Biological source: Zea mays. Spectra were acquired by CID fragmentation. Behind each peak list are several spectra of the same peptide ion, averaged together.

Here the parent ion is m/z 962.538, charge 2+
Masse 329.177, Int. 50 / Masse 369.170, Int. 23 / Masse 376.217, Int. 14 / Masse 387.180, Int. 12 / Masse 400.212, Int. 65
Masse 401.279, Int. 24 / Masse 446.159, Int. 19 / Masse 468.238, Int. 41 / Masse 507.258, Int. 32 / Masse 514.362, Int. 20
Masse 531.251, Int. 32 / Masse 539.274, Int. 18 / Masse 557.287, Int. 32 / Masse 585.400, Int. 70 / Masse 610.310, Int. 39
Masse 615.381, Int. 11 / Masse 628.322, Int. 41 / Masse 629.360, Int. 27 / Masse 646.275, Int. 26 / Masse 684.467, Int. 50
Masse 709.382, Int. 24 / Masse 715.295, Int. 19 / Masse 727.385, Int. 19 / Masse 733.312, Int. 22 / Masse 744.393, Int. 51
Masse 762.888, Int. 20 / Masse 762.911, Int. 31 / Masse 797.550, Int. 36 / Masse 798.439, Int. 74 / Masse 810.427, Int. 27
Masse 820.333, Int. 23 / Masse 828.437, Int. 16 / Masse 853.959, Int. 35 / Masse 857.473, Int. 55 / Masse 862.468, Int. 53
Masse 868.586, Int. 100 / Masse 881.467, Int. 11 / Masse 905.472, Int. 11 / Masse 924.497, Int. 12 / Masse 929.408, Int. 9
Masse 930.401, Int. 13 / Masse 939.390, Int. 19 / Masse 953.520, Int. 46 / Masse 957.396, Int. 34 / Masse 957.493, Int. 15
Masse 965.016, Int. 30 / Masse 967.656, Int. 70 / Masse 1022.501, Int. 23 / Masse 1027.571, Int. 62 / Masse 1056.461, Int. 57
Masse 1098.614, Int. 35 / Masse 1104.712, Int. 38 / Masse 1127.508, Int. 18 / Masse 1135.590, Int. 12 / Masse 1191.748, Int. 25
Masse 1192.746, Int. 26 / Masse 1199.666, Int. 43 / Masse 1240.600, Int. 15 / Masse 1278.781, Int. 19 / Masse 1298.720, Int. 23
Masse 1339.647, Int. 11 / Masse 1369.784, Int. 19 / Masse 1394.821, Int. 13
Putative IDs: {"SLQAMDSSHVALVALLLR": 0.99}
PTMs: none | Elemental formula: C84H146N24O25S | Matched intensity: 59% | Bonds covered: 14 of 17 | Protein: Proliferating cell nuclear antigen (PCNA, Q43266)
Fragment annotation: 868.586 -> y8 | 798.439 -> y15++ | 585.400 -> y5 | 967.656 -> y9 | 400.212 -> b4 | 1056.461 -> b10 | 862.468 -> y16++ | 684.467 -> y6 | 329.177 -> b3 | 953.520 -> p-H2O++ | 1104.712 -> y10 | 797.550 -> y7 | 853.959 -> y16-NH3++ | 957.396 -> b9 | 531.251 -> b5 | 762.911 -> y14++ | 810.427 -> b16-NH3++ | 646.275 -> b6 | 1192.746 -> y11 M+1 | 1191.748 -> y11 | 401.279 -> y3 | 820.333 -> b8 | 733.312 -> b7 | 514.362 -> y4 | 446.159 -> internal-QAMD | 1278.781 -> y12 | 939.390 -> b9-H2O | 715.295 -> b7-H2O | 1127.508 -> b11 | 1240.600 -> b12 | 1339.647 -> b13 | 929.408 -> a9